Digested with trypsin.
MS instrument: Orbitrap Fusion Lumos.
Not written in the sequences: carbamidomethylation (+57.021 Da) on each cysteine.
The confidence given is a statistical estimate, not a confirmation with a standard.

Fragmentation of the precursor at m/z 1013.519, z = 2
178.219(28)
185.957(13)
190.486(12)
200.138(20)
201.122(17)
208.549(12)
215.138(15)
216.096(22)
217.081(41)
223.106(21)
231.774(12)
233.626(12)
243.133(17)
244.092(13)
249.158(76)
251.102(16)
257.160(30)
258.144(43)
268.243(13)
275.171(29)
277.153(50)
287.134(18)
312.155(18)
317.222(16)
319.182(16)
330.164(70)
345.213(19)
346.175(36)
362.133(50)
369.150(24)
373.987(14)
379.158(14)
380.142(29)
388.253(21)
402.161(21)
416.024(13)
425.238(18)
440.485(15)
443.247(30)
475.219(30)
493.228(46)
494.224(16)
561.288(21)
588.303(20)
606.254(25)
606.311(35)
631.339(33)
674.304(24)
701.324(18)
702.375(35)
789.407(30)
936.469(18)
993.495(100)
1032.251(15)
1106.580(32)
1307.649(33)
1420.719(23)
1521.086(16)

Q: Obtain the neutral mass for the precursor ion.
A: By the relation M = (m/z − 1.00728) × 2, M is 2025.023 Da.

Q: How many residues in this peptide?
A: Length: 18 residues.

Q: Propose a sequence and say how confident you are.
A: {"IYSELLSNIGFSANEIQK": "99%"}

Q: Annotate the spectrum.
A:
y2	275.17
y3	388.25
y5	631.34
y6	702.38
y7	789.41
y8	936.47
y9	993.50
y10	1106.58
y12	1307.65
b2	277.15
b4	493.23
b5	606.31
y2-H2O	257.16
y2-NH3	258.14
b3-H2O	346.18
b4-H2O	475.22
b5-H2O	588.30
a2	249.16
int LS	201.12
int EL-CO	215.14
int NE-CO	216.10
int SE	217.08
int YS-CO	223.11
int EL	243.13
int NE	244.09
int YS	251.10
int SEL-H2O	312.16
int SEL	330.16
int YSE-H2O	362.13
int YSE	380.14
int SANE	402.16
int SELL	443.25

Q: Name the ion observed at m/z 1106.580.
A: Assignment for m/z 1106.580: y10, i.e. the last 10 residues (IGFSANEIQK), charge 1+.